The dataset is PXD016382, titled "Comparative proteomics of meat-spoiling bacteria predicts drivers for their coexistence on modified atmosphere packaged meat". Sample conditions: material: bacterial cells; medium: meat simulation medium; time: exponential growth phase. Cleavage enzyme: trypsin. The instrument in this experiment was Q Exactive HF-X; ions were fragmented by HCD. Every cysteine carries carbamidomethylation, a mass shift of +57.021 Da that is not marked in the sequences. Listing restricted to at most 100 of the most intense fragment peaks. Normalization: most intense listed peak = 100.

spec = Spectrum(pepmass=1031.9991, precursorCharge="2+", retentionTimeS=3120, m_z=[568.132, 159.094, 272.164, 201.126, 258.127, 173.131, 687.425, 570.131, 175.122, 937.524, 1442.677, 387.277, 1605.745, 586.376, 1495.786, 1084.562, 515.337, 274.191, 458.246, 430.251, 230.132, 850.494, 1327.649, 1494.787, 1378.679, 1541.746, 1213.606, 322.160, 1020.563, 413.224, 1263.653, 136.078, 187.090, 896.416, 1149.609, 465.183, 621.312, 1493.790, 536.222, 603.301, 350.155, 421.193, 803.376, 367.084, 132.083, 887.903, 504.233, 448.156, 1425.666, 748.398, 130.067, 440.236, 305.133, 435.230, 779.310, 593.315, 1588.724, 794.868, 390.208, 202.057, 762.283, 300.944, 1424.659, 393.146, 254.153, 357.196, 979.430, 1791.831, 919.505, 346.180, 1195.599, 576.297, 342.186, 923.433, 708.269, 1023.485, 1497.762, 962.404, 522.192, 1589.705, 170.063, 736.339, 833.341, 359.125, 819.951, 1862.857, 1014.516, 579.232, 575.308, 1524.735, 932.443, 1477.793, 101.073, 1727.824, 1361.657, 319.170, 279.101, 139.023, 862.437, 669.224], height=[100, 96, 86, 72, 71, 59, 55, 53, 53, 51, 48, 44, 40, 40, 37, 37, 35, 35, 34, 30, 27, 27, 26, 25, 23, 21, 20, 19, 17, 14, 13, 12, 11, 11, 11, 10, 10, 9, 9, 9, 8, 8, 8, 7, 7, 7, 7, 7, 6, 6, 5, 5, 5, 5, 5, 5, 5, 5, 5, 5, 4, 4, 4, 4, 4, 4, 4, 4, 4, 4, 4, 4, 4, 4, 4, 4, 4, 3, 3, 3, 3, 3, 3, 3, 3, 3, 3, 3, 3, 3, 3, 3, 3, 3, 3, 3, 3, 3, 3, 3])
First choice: TVAWYDNEM(ox)SYTAQLVR
Estimated confidence: firm
PTMs: oxidation on M9 | Elemental formula: C91H135N23O30S | Monoisotopic mass: 2061.9466 Da | Explained intensity: 77% | Cleavages seen: 15 of 16 | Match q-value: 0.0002 | Observed mass: 2061.984 Da
Fragment annotation: 175.122 (y1 +R); 274.191 (y2 +V); 387.277 (y3 +L); 515.337 (y4 +Q); 586.376 (y5 +A); 687.425 (y6 +T); 850.494 (y7 +Y); 937.524 (y8 +S); 1084.562 (y9 +M(ox)); 1213.606 (y10 +E); 1327.649 (y11 +N); 1442.677 (y12 +D); 1605.745 (y13 +Y); 803.376 (y13^2); 1791.831 (y14 +W); 896.416 (y14^2); 1862.857 (y15 +A); 201.126 (b2 +TV); 272.164 (b3 +A); 458.246 (b4 +W); 621.312 (b5 +Y); 736.339 (b6 +D); 979.430 (b8 +NE); 919.505 (y8-H2O); 1020.563 (y9-CH4SO); 1149.609 (y10-CH4SO); 1195.599 (y10-H2O); 1263.653 (y11-CH4SO); 1378.679 (y12-CH4SO); 1424.659 (y12-H2O); 1541.746 (y13-CH4SO); 1588.724 (y13-NH3); 794.868 (y13-NH3^2); 1727.824 (y14-CH4SO); 887.903 (y14-NH3^2); 254.153 (b3-H2O); 440.236 (b4-H2O); 603.301 (b5-H2O); 962.404 (b8-NH3); 173.131 (a2); 430.251 (a4); 593.315 (a5); 1023.485 (precursor-NH3^2); 230.132 (internal AW-CO); 258.127 (internal AW); 279.101 (internal YD); 322.160 (internal WY-CO); 350.155 (internal WY); 357.196 (internal VAW); 359.125 (internal DNE); 393.146 (internal YDN); 421.193 (internal AWY); 465.183 (internal WYD); 522.192 (internal YDNE); 536.222 (internal AWYD); 579.232 (internal WYDN); 101.073 (imm(Q)); 136.078 (imm(Y)); 159.094 (imm(W)); 1425.666 (y12-H2O M+1)